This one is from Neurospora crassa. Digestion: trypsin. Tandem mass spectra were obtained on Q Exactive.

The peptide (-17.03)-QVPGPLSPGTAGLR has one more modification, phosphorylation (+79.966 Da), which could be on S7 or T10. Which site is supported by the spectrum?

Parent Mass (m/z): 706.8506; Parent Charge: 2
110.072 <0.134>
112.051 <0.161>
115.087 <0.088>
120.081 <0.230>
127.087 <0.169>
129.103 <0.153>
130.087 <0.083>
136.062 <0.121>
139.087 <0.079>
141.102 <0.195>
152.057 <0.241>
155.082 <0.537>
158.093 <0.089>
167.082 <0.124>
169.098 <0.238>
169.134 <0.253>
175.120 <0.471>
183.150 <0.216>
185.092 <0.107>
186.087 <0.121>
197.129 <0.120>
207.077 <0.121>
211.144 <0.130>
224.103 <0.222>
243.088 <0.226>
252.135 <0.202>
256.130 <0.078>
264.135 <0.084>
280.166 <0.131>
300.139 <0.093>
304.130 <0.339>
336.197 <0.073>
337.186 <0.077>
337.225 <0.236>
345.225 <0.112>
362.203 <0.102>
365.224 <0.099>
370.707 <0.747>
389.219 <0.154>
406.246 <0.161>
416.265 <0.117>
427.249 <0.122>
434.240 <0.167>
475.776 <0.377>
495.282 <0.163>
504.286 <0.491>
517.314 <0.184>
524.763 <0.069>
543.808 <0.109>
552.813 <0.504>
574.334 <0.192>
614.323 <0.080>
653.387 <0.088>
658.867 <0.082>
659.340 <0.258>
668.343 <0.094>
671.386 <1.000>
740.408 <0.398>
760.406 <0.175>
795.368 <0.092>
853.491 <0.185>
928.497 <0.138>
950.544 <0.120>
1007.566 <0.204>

y5 at 517.314, y6 at 574.334 and y7 at 671.386: consistent with S7, not with T10. The position is S7, as in (-17.03)-QVPGPLS(+79.97)PGTAGLR.

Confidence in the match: 99%
Peak assignments: 671.386 y7, 370.707 y8-H3PO4++, 155.082 int. PG, 552.813 y12-H3PO4++, 504.286 y11-H3PO4++, 175.120 y1, 740.408 y8-H3PO4, 475.776 y10-H3PO4++, 169.134 int. VP-CO, 183.150 int. PL-CO, 1007.566 y11-H3PO4, 252.135 int. PGP, 574.334 y6, 853.491 y9-H3PO4, 517.314 y5, 127.087 int. PG-CO, 280.166 a3, 211.144 int. PL, 427.249 y9-H3PO4++, 950.544 y10-H3PO4, 197.129 int. VP, 416.265 y4, 345.225 y3, 158.093 y1-NH3, 256.130 int. PGT, 336.197 y7++, 524.763 y10++